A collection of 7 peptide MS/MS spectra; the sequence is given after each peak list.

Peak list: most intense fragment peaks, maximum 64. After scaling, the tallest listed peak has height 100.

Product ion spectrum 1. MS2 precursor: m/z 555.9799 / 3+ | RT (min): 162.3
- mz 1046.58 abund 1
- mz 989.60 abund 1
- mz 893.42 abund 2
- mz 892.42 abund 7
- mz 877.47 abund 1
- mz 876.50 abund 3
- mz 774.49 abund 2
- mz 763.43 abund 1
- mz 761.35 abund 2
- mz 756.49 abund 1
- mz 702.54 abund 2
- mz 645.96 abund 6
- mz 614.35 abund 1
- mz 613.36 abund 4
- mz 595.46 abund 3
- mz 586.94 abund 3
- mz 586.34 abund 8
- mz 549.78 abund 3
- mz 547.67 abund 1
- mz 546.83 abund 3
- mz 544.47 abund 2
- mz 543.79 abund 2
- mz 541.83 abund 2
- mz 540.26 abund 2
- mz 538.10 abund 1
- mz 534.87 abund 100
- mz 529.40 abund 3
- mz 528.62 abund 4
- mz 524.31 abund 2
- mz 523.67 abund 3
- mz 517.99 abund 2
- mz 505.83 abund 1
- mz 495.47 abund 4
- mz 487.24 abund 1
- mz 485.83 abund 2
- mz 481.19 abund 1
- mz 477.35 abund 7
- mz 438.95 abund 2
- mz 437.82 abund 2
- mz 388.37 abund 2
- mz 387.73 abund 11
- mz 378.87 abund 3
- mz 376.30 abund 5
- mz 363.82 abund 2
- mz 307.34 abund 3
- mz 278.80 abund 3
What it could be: {"(tmt)-MLGETMPSITK(tmt)": 0.99}
From protein: Methylmalonate-semialdehyde/malonate-semialdehyde dehydrogenase [acylating], mitochondrial (Aldh6a1, Q02253)
Matched peaks:
y1 376.30
y2 477.35
y5 774.49
y5^2+ 387.73
b6 892.42
b9^2+ 595.46
b10^2+ 645.96
y5-18^2+ 378.87
b6-18^2+ 437.82
b9-18^2+ 586.34
b6 isotope 893.42

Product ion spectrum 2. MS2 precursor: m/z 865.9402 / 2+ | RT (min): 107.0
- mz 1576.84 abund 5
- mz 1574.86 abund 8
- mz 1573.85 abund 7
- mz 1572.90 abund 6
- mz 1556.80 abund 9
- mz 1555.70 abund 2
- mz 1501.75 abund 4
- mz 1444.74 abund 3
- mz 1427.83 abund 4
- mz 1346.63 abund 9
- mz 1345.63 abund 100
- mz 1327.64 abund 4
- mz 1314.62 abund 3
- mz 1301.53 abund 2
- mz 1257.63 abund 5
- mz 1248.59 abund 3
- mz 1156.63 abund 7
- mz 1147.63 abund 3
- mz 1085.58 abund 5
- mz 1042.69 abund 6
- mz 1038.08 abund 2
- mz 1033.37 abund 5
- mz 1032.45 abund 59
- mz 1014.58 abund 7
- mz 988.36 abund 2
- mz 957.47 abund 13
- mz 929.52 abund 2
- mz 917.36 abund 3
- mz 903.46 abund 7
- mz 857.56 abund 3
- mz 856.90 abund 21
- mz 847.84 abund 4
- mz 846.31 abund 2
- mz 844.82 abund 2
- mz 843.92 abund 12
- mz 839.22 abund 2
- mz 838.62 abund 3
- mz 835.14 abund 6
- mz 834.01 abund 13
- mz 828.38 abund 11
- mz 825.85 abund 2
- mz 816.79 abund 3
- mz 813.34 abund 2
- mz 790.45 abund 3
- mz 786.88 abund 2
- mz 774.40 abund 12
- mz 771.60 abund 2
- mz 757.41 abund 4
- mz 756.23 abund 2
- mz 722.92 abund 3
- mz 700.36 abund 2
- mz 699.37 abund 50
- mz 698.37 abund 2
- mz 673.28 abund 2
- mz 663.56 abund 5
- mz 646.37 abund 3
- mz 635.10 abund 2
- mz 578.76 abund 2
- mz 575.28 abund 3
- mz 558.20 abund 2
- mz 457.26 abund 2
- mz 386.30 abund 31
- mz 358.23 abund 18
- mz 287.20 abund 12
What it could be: {"(tmt)-GVPTDEEQATGLER": 0.99}
From protein: Cytochrome c oxidase subunit 5B, mitochondrial (Cox5b, P12075)
Matched peaks:
y5 575.28
y6 646.37
y7 774.40
y8 903.46
y9 1032.45
y10 1147.63
y11 1248.59
y12 1345.63
y13 1444.74
y13^2+ 722.92
b1 287.20
b2 386.30
b5 699.37
b6 828.38
b7 957.47
b8 1085.58
b9 1156.63
b10 1257.63
b11 1314.62
b12 1427.83
b13 1556.80
y4-17 457.26
y7-17 757.41
y9-18 1014.58
y12-18 1327.64
a2 358.23
a7 929.52
prec-18^2+ 856.90
b5 isotope 700.36
y9 isotope 1033.37
y12 isotope 1346.63

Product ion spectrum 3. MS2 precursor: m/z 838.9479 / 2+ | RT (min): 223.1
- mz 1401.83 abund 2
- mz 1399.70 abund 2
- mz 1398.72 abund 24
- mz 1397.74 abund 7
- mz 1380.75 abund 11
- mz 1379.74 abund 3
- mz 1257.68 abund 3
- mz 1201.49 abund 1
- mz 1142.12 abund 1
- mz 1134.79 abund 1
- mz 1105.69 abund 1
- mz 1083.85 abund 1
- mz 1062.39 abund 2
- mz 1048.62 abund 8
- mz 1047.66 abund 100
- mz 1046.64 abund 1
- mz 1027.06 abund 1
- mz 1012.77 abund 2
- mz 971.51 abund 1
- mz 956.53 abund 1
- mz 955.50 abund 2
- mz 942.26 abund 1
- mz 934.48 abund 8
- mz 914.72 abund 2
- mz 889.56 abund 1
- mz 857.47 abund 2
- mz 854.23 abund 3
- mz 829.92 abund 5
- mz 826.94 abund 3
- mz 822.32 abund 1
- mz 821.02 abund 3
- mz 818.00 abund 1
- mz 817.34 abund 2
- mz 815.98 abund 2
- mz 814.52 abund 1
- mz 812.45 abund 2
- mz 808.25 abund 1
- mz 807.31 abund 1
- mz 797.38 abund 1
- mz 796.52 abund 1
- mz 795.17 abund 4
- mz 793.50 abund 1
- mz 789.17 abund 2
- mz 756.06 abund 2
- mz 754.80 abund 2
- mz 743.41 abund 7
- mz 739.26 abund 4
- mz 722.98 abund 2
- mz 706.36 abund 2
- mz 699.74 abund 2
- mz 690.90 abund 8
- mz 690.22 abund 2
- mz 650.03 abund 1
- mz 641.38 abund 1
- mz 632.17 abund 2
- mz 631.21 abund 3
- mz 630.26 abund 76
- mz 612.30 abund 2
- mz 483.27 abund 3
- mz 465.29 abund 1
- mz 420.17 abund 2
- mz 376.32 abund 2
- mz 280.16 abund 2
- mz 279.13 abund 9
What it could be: {"(tmt)-FVTEEVIPLGSQE": 0.99}
From protein: Eukaryotic translation initiation factor 3 subunit B (Eif3b, Q4G061)
Matched peaks:
y6 630.26
y7 743.41
b6 934.48
b7 1047.66
b9 1257.68
b11 1401.83
y6-18 612.30
prec-18^2+ 829.92
y6 isotope 631.21
b7 isotope 1048.62

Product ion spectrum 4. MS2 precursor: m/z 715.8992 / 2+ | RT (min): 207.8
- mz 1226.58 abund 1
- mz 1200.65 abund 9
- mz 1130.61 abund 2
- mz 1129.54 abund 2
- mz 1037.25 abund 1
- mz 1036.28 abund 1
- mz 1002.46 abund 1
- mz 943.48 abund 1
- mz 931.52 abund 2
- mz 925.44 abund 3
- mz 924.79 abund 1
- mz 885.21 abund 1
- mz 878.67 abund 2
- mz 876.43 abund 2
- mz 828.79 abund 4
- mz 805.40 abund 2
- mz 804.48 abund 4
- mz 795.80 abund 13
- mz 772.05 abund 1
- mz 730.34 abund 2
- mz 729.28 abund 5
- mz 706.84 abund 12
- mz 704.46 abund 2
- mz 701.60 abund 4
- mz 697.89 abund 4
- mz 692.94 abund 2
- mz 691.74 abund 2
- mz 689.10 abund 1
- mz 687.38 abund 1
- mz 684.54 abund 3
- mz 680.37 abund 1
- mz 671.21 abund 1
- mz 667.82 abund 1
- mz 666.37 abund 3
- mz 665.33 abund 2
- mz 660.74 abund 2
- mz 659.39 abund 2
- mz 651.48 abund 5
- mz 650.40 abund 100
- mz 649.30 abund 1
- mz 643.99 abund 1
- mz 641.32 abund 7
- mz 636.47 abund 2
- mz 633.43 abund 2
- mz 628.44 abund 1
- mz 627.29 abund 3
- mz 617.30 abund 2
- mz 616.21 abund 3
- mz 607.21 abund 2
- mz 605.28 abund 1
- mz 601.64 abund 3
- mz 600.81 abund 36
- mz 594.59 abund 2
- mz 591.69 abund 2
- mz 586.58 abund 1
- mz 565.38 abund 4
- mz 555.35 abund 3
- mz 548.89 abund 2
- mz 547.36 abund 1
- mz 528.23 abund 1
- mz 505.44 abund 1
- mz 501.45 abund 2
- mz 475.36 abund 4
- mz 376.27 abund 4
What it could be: {"(tmt)-VLIEDGSGEAVL": 0.85}
From protein: Complement C3 (C3, P01026)
Matched peaks:
b3 555.35
b4 684.54
b10 1200.65
y8-18 729.28
b4-18 666.37
b7-18 925.44
prec-18^2+ 706.84
y8-18 isotope 730.34

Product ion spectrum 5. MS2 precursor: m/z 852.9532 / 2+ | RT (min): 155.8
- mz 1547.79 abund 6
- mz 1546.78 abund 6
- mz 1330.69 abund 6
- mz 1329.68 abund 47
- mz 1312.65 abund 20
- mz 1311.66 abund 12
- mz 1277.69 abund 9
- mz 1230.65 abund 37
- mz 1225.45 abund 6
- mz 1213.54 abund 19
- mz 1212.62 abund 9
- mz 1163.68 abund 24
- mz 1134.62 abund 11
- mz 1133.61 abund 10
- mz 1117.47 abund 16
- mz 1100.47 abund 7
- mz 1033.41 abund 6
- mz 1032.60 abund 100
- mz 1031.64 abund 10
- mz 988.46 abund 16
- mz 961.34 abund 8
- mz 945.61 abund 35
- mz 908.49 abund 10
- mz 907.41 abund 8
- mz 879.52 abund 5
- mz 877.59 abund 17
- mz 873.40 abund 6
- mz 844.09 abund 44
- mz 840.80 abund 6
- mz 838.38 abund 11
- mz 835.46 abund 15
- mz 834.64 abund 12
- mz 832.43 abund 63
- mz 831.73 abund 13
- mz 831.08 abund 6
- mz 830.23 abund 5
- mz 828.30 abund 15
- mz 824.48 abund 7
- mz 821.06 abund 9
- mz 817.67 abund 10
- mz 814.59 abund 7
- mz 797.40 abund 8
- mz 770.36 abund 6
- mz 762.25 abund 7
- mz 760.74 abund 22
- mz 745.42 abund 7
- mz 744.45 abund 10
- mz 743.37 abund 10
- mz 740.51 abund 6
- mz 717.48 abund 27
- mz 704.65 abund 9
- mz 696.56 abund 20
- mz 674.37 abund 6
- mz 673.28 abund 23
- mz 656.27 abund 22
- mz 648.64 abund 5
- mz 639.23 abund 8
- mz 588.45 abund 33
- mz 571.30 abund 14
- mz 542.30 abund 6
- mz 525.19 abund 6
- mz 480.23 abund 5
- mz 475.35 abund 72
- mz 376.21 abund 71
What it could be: {"ALENNMSLDEIVK(tmt)": 0.99}
From protein: Carbamoyl-phosphate synthase [ammonia], mitochondrial (Cps1, P07756)
Matched peaks:
y1 376.21
y2 475.35
y3 588.45
y4 717.48
y5 832.43
y6 945.61
y7 1032.60
y8 1163.68
y9 1277.69
y10^2+ 696.56
y12^2+ 817.67
b5 542.30
b6 673.28
b8 873.40
b9 988.46
b10 1117.47
b11 1230.65
b12 1329.68
y5-18 814.59
b5-17 525.19
b6-17 656.27
b7-17 743.37
b10-17 1100.47
b11-18 1212.62
b11-17 1213.54
b12-18 1311.66
b12-17 1312.65
prec-18^2+ 844.09
b6 isotope 674.37
y7 isotope 1033.41
b12 isotope 1330.69

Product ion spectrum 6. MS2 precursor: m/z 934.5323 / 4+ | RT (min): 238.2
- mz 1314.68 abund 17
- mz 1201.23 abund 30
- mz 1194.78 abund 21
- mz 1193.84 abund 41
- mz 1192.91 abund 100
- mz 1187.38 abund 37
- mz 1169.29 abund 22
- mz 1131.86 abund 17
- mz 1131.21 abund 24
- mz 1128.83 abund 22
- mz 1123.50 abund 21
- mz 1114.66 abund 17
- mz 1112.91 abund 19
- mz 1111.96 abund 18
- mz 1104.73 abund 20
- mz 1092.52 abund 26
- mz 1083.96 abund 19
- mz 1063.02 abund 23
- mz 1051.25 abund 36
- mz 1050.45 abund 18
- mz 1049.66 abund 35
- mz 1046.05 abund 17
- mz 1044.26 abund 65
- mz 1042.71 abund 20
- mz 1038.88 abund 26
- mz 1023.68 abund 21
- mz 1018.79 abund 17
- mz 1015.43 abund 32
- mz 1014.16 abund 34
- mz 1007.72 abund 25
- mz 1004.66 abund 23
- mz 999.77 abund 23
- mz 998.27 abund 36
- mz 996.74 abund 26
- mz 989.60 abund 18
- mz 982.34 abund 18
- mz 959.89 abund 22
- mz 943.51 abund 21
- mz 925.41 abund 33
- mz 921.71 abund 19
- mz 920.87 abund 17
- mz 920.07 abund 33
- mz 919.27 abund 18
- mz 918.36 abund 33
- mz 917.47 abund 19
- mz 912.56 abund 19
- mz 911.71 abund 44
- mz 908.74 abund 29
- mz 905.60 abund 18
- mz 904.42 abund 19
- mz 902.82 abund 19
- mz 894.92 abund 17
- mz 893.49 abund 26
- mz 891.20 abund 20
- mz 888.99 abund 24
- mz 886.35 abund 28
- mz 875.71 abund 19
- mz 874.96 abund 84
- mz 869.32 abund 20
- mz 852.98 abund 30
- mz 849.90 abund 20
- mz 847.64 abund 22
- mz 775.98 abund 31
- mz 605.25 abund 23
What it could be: {"(tmt)-LFDSIC(cam)NNK(tmt)WFTDTSIILFLNK(tmt)K(tmt) with an M+1 precursor": 0.98}
Matched peaks:
y3 847.64
y11^2+ 875.71
y13^2+ 999.77
y20^3+ 1044.26
b3 605.25
b9^2+ 775.98
b16^2+ 1201.23

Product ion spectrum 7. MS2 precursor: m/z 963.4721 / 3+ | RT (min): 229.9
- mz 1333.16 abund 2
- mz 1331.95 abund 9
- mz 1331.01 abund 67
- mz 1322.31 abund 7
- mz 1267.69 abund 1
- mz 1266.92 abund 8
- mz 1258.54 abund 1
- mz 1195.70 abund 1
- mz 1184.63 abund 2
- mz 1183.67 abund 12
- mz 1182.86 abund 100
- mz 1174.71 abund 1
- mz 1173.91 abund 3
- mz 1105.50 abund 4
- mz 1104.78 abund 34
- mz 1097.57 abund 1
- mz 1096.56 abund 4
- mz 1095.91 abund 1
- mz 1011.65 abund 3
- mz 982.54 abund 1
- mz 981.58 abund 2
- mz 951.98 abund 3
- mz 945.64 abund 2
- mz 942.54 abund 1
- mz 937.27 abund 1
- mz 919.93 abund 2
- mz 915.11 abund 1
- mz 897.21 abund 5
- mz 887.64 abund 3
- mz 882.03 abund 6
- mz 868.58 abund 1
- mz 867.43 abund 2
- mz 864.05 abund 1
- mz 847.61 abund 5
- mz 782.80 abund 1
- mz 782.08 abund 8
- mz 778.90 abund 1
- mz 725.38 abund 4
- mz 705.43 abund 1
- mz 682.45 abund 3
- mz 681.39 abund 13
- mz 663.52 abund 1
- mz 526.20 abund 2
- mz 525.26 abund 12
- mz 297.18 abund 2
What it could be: {"(tmt)-LNFNSEGEAEELMVDNWRPAQPL": 0.90}
From protein: Carbonic anhydrase 2 (Ca2, P27139)
Matched peaks:
y5 525.26
y6 681.39
y7 867.43
y9 1096.56
b11^2+ 725.38
b12^2+ 782.08
b13^2+ 847.61
b14^2+ 897.21
b16^2+ 1011.65
b17^2+ 1104.78
b18^2+ 1182.86
b20^2+ 1266.92
b21^2+ 1331.01
b15-18^2+ 945.64
y5 isotope 526.20
y6 isotope 682.45
y7 isotope 868.58
y9 isotope 1097.57

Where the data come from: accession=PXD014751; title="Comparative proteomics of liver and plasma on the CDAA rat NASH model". In terms of species, the sample is from Rattus norvegicus. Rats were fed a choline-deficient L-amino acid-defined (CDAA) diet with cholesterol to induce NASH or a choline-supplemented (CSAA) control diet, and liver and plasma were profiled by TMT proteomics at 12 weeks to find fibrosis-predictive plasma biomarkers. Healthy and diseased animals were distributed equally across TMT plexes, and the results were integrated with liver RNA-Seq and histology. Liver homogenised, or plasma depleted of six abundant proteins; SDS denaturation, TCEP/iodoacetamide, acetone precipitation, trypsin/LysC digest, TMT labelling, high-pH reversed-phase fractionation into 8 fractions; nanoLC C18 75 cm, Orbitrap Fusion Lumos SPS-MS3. The sample: strain: Han Wistar (RjHan:WI); time: 12 weeks on diet; diet: CDAA and CSAA animals mixed in one TMT plex. Digestion was done with trypsin. MS/MS on Orbitrap Fusion Lumos, fragmentation by CID. Fragments were measured at unit resolution, so match them within 0.5 m/z.